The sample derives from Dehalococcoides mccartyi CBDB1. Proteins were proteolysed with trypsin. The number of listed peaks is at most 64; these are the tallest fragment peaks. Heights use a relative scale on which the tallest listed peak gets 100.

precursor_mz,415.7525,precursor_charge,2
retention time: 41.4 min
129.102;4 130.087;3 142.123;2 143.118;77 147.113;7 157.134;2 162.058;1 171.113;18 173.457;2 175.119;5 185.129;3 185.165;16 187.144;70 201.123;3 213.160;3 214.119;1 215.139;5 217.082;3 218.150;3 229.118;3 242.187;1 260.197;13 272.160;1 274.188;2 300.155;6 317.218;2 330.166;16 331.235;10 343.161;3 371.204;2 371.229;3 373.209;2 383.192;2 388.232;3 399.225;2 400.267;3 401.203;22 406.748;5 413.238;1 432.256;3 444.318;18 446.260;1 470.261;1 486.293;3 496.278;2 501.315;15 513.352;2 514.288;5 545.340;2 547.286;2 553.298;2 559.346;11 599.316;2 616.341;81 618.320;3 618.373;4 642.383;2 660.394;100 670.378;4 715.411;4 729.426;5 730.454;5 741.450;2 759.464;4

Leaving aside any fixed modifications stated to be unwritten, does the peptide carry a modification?
No, none.

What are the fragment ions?
660.394 is y6; 143.118 is a2; 401.203 is int. TDLA; 171.113 is b2; 444.318 is y4; 260.197 is y2; 559.346 is y5; 331.235 is y3; 147.113 is y1; 300.155 is int. DLA; 406.748 is precursor-H2O++; 129.102 is y1-H2O; 759.464 is y7; 130.087 is y1-NH3; 371.229 is y7-H2O++; 201.123 is int. VT; 185.129 is int. LA; 229.118 is int. DL; 217.082 is int. TD; 741.450 is y7-H2O; 642.383 is y6-H2O; 157.134 is int. LA-CO; 553.298 is b6-H2O; 242.187 is y2-H2O; 413.238 is int. DLAL; 272.160 is b3

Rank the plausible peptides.
AVTDLALK
How sure: very strong, 99%
Probable second peptide in the scan: TIDLNVR (2+, m/z 415.74): 175.119 is y1; 215.139 is b2; 274.188 is y2; 330.166 is b3; 388.232 is y3; 501.315 is y4; 616.341 is y5; 729.426 is y6